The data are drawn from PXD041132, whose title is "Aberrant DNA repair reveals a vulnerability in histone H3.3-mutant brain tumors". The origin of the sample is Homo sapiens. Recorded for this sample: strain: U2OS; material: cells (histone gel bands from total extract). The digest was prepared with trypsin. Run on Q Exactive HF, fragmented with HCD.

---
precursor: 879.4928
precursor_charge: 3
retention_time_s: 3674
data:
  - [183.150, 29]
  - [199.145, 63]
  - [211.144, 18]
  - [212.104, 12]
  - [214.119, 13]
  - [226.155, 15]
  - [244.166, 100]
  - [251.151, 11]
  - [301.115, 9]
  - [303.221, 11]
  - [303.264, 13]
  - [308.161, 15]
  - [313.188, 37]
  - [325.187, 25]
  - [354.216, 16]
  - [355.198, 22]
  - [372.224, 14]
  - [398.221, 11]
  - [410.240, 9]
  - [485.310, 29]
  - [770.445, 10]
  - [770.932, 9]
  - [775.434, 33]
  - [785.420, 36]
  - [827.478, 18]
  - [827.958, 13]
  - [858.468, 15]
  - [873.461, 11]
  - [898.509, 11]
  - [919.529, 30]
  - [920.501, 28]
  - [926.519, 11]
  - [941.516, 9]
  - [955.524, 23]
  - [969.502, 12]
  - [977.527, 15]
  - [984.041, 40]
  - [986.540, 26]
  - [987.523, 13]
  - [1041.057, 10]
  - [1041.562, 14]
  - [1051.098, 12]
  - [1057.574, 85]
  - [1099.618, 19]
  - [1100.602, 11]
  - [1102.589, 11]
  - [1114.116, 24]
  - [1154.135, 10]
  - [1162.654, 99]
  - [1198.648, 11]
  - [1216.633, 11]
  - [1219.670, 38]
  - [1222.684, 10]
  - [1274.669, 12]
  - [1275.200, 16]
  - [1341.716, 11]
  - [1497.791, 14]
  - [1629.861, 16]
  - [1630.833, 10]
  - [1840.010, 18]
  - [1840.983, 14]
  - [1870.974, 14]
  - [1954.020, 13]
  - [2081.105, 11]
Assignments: 244.166 is y2, 372.224 is y3, 485.310 is y4, 785.420 is y7, 898.509 is y8, 955.524 is y9, 1102.589 is y10, 1216.633 is y11, 919.529 is y15++, 984.041 is y16++, 1057.574 is y17++, 1114.116 is y18++, 1162.654 is y19++, 775.434 is y19+++, 1219.670 is y20++, 199.145 is b2, 313.188 is b3, 410.240 is b4, 226.155 is y2-H2O, 354.216 is y3-H2O, 355.198 is y3-NH3, 1154.135 is y19-NH3++, 183.150 is internal PL-CO, 211.144 is internal PL, 212.104 is internal NP, 214.119 is internal VN, 301.115 is internal GQD, 325.187 is internal NPL, 827.478 is internal PLFEK(+56.03)R
Assignment: VVNPLFEK(+56.03)RPK(+56.03)NFGIGQDIQPK [highly likely]
PTMs: propionylation on K8 and propionylation on K11
Mass error: +3.0 ppm
Explained intensity: 65%
Source protein: Large ribosomal subunit protein eL8 (RPL7A, P62424)
Residues: 27-48
Taxon: Homo sapiens
Observed mass: 2635.457 Da
Residues whose order the peaks leave open: K8-K11, G16-D18, P21-K22